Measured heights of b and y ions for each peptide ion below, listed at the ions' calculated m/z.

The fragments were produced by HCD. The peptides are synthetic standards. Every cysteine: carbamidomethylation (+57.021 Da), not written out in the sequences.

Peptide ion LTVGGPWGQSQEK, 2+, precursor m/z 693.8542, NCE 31
147.113 11 y1+
215.139 47 b2+
276.155 10 y2+
314.207 2 b3+
371.229 5 b4+
404.214 6 y3+
428.250 4 b5+
431.706 2 y7++
480.233 49 y8++
491.246 30 y4+
508.743 17 y9++
537.254 10 y10++
586.788 12 y11++
619.305 9 y5+
637.312 5 y12++
676.326 61 y6+
711.382 1 b7+
768.404 1 b8+
862.405 17 y7+
896.462 1 b9+
959.458 59 y8+
1016.480 29 y9+
1073.501 100 y10+
1172.569 39 y11+
1240.596 1 b12+
1273.617 6 y12+

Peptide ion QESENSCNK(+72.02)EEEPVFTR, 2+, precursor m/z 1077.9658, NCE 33
175.119 41 y1+
423.235 40 y3+
619.356 100 y5+
748.399 41 y6+
877.441 42 y7+
1006.484 60 y8+
1206.600 44 y9+
1320.643 45 y10+

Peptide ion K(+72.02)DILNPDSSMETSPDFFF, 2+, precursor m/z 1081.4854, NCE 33
166.086 10 y1+
313.155 40 y2+
316.150 86 b2+
429.234 100 b3+
542.318 16 b4+
656.361 26 b5+
672.303 14 y5+
759.335 3 y6+
955.473 3 b8+
1042.505 4 b9+
1173.546 3 b10+

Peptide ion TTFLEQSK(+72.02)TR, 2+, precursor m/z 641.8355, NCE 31
175.119 57 y1+
203.103 40 b2+
276.167 13 y2+
346.190 6 y5++
350.171 16 b3+
410.712 2 y6++
463.255 7 b4+
467.254 7 y7++
476.283 25 y3+
540.788 5 y8++
563.315 34 y4+
592.298 4 b5+
691.373 59 y5+
820.416 100 y6+
933.500 58 y7+
1007.504 1 b8+
1080.568 51 y8+
1108.552 1 b9+
1181.616 4 y9+

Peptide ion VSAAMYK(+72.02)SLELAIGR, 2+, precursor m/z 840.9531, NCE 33
175.119 26 y1+
187.108 3 b2+
258.145 3 b3+
329.182 10 b4+
460.222 18 b5+
658.388 2 y6+
753.897 3 b14++
858.504 86 y8+
1058.620 100 y9+
1423.761 31 y12+
1494.798 3 y13+

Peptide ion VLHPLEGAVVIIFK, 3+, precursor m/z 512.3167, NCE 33
147.113 40 y1+
213.160 32 b2+
294.181 94 y2+
345.203 9 b6++
350.219 84 b3+
407.265 57 y3+
520.349 63 y4+
560.355 16 b5+
619.418 87 y5+
718.486 30 y6+
746.420 43 b7+
817.457 100 b8+
846.545 9 y8+
916.525 38 b9+
975.587 8 y9+
1015.594 12 b10+

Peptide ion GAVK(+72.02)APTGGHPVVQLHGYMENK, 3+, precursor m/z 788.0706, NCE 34
129.066 11 b2+
147.113 51 y1+
228.134 62 b3+
261.156 39 y2+
428.250 23 b4+
499.287 11 b5+
521.239 28 y4+
741.324 23 y6+
833.412 14 y15++
878.383 31 y7+
932.462 100 y17++
967.981 45 y18++
991.467 20 y8+
1414.715 78 y12+

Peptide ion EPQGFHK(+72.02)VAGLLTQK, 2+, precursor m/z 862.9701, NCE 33
147.113 51 y1+
275.171 44 y2+
376.219 100 y3+
412.183 8 b4+
489.303 43 y4+
562.280 15 b10++
583.848 23 y10++
618.822 9 b11++
659.409 40 y6+
685.893 12 y12++
696.310 21 b6+
730.446 59 y7+
798.449 49 y14++
829.514 47 y8+
896.426 32 b7+
995.495 22 b8+
1029.630 38 y9+
1066.532 19 b9+
1123.553 18 b10+
1166.689 44 y10+
1236.637 37 b11+
1313.758 11 y11+
1349.721 11 b12+
1370.779 17 y12+

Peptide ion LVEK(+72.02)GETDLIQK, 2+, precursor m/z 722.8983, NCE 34
147.113 38 y1+
213.160 52 b2+
275.171 33 y2+
342.202 8 b3+
388.255 25 y3+
501.340 17 y4+
552.301 12 y9++
616.366 11 y5+
717.414 29 y6+
829.430 5 b7+
846.457 13 y7+
903.478 100 y8+
944.457 6 b8+
1103.594 33 y9+
1232.637 42 y10+

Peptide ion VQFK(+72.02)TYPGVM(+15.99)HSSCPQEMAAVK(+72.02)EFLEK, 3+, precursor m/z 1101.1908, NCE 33
147.113 20 y1+
228.134 100 b2+
276.155 14 y2+
375.203 23 b3+
389.239 12 y3+
536.308 26 y4+
665.350 24 y5+
865.467 44 y6+
964.535 24 y7+
1035.572 16 y8+
1106.609 19 y9+
1237.650 21 y10+
1366.692 12 y11+
1591.804 19 y13+

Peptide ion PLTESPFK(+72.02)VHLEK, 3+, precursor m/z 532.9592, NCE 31
147.113 92 y1+
211.144 90 b2+
263.653 6 y4++
276.155 55 y2+
313.187 10 y5++
389.239 47 y3+
441.234 16 b4+
486.755 8 b8++
526.298 71 y4+
528.266 46 b5+
535.306 100 y8++
578.822 53 y9++
625.367 47 y5+
643.343 27 y10++
693.867 17 y11++
750.409 17 y12++
772.388 23 b7+
825.483 48 y6+
972.551 35 y7+
1069.604 39 y8+
1156.636 32 y9+
1285.679 9 y10+

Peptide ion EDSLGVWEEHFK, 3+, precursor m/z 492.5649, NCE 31
147.113 40 y1+
216.124 10 y3++
245.077 12 b2+
280.645 1 y4++
294.181 22 y2+
332.109 3 b3+
345.166 2 y5++
431.240 19 y3+
438.206 63 y6++
487.740 5 y7++
502.214 4 b5+
516.251 36 y8++
560.283 22 y4+
572.793 1 y9++
601.283 7 b6+
665.291 1 b11++
689.325 47 y5+
787.362 1 b7+
875.405 100 y6+
974.473 6 y7+
1031.495 19 y8+